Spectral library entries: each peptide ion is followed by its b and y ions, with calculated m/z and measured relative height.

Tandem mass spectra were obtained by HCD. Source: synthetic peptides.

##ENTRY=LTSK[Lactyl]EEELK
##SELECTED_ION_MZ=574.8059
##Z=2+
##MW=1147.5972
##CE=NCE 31
Product m/z          RA         Ion
    147.113         403          y1
    215.139         369          b2
    260.197         341          y2
    302.171          21          b3
    316.169           7       b5^2+
    389.239         121          y3
    424.224         101       y6^2+
    467.740         166       y7^2+
    502.287          48          b4
    518.282         437          y4
    631.330          45          b5
    647.325         465          y5
    760.372          45          b6
    847.441         158          y6
    934.473        1000          y7
   1002.499          55          b8
   1035.520         437          y8

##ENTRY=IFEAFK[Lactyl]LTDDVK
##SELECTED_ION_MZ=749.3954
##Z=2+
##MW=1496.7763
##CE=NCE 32
Product m/z          RA         Ion
    147.113         288          y1
    246.181         338          y2
    261.160        1000          b2
    361.208         155          y3
    390.202         350          b3
    445.745          33       y7^2+
    461.239         246          b4
    476.235         201          y4
    519.279          78       y8^2+
    554.798           7       y9^2+
    577.283         472          y5
    608.308          16          b5
    619.319           4      y10^2+
    690.367         657          y6
    692.853           6      y11^2+
    808.424          54          b6
    890.483         550          y7
    921.508           2          b7
   1022.556           3          b8
   1037.551         558          y8
   1108.589         645          y9
   1237.631         631         y10
   1252.610          10         b10
   1384.699         223         y11

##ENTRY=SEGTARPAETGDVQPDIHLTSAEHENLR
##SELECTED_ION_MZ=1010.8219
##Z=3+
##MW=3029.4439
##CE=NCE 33
Product m/z          RA         Ion
    175.119         646          y1
    402.246          99          y3
    586.763         134      b12^2+
    602.289          87          b6
    653.829         309      y11^2+
    668.347         227          y5
    710.371         359      y12^2+
    797.390         183          y6
    816.410         365      y14^2+
    868.427         187          y7
    931.437         219      b18^2+
    955.459         287          y8
    987.979         150      b19^2+
   1056.507        1000          y9
   1057.491         360         b11
   1169.591         732         y10
   1172.518         508         b12
   1271.586         238         b13
   1306.650         336         y11
   1399.645         508         b14
   1611.724         480         b16
   1631.814         201         y14
   1724.809         223         b17

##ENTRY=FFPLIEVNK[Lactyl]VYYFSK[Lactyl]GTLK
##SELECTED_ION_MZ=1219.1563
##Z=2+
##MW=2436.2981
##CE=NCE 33
Product m/z          RA         Ion
    147.113         238          y1
    295.144         719          b2
    392.197         361          b3
    418.266         513          y4
    505.281         213          b4
    618.382         313          y5
    705.414         627          y6
    852.483         538          y7
   1015.546         571          y8
   1178.609        1000          y9
   1277.678         653         y10
   1477.794         257         y11
   1591.837         593         y12
   1690.905         250         y13

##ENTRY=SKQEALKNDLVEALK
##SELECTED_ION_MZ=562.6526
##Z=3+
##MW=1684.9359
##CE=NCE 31
Product m/z          RA         Ion
    147.113        1000          y1
    216.134         550          b2
    260.197         273          y2
    329.182         146       b6^2+
    331.234         177          y3
    344.193          99          b3
    450.251         362       b8^2+
    460.277         115          y4
    507.764         229       b9^2+
    515.301         178       y9^2+
    559.345         252          y5
    564.306         118      b10^2+
    571.843         137      y10^2+
    607.361          70      y11^2+
    613.841          48      b11^2+
    657.357         251          b6
    671.882         225      y12^2+
    672.429         169          y6
    678.362         457      b12^2+
    713.880          31      b13^2+
    735.912         251      y13^2+
    785.452          84          b7
    901.499         293          y8
   1142.678          18         y10
   1213.715          26         y11

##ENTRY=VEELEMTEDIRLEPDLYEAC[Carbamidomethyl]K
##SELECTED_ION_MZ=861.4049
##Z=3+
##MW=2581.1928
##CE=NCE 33
Product m/z          RA         Ion
    147.113         247          y1
    229.118        1000          b2
    307.143         551          y2
    358.161         478          b3
    378.181         399          y3
    471.245         103          b4
    507.223         190          y4
    600.288          36          b5
    670.286         148          y5
    753.885         421      y12^2+
    783.371         222          y6
    811.398          88      y13^2+
    875.919          85      y14^2+
    926.443         334      y15^2+
    991.964         654      y16^2+
    995.450         374          y8
   1056.485         557      y17^2+
   1113.027         315      y18^2+
   1177.548         355      y19^2+
   1237.577          48         y10
   1242.069         123      y20^2+
   1506.762          72         y12

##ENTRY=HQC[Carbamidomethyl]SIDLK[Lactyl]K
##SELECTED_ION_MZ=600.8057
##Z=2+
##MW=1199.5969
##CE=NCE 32
Product m/z          RA         Ion
    147.113         881          y1
    266.125        1000          b2
    288.174          18       y4^2+
    347.229        1000          y2
    460.313         486          y3
    513.187          16          b4
    527.753          23       b8^2+
    575.340         274          y4
    688.424          26          y5
    775.456         251          y6

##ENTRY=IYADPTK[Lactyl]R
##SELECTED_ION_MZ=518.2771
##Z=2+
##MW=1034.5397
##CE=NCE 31
Product m/z          RA         Ion
    175.119         119          y1
    277.155         320          b2
    287.171          79       y4^2+
    344.685          12       y5^2+
    348.192          59          b3
    375.235           7          y2
    380.203           3       y6^2+
    431.221           5       b7^2+
    461.735          24       y7^2+
    463.219          29          b4
    476.283           9          y3
    573.336        1000          y4
    688.362         144          y5
    759.400         604          y6
    922.463         209          y7

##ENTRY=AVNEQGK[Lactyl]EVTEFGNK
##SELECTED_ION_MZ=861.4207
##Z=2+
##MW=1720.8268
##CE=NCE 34
Product m/z          RA         Ion
    147.113         305          y1
    171.113         312          b2
    261.156         173          y2
    285.156         421          b3
    318.177         428          y3
    414.198         193          b4
    465.246         723          y4
    594.288         270          y5
    695.336         772          y6
    794.404         310          y7
    923.447         464          y8
   1123.563         145          y9
   1180.584        1000         y10
   1308.643         206         y11

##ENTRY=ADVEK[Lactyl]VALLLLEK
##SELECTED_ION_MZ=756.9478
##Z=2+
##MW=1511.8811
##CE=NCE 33
Product m/z          RA         Ion
    147.113         162          y1
    187.071         174          b2
    276.155         223          y2
    286.140         330          b3
    389.239         427          y3
    415.182         165          b4
    502.324         376          y4
    549.860          36       y9^2+
    615.298         215          b5
    615.408         295          y5
    714.367          66          b6
    728.492         343          y6
    785.404          54          b7
    799.529        1000          y7
    898.488          59          b8
    898.597         874          y8
   1011.572          23          b9
   1098.713         448          y9
   1227.756         274         y10
   1326.824          30         y11

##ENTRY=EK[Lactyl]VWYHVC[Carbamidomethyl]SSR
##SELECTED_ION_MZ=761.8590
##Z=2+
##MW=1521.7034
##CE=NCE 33
Product m/z          RA         Ion
    175.119         222          y1
    262.151          43          y2
    330.166        1000          b2
    349.183         142          y3
    429.234         513          b3
    615.314         162          b4
    778.377          60          b5
    915.436          80          b6
   1014.504          32          b7